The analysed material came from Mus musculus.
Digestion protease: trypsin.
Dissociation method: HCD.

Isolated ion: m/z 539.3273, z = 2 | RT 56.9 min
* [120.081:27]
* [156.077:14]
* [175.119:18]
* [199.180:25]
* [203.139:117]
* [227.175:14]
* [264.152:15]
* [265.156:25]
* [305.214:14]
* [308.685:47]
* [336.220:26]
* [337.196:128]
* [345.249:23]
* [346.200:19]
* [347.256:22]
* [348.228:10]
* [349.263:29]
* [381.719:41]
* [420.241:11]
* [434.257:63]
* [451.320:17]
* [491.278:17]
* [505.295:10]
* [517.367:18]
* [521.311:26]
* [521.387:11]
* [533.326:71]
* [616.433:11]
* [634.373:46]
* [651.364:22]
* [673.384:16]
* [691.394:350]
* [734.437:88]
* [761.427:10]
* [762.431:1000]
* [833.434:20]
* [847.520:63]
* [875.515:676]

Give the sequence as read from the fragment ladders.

The precursor, m/z 539.3273 with charge state 2+, has neutral mass 1076.640 Da.

The b-ion series, read from the N-terminus, with a start of 1.007 (one proton):
b1 434.257: +433.250 = E with the terminal +304.21
b2 533.326: +99.069 = V
b3 634.373: +101.047 = T
b4 691.394: +57.021 = G
b5 762.431: +71.037 = A
b6 875.515: +113.084 = L/I
MH+ minus water minus the last b ion: 184.12 = a gap, perhaps A + L/I

These singly charged ions give only part of the sequence: (+304.21)-EVTGAL[gap 184.12]. Any L could be I.

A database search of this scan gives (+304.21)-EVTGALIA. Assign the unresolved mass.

Gap 184.12 -> IA (184.121)
Calculated mass 1076.640 Da; observed 1076.640 Da.

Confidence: 99%
Fragment matches: 199.180: internal-LI-28, 203.139: y2, 227.175: internal-LI, 305.214: whole tag, 434.257: b1, 533.326: b2, 634.373: b3, 673.384: b4-18, 691.394: b4, 734.437: a5, 762.431: b5, 847.520: a6, 875.515: b6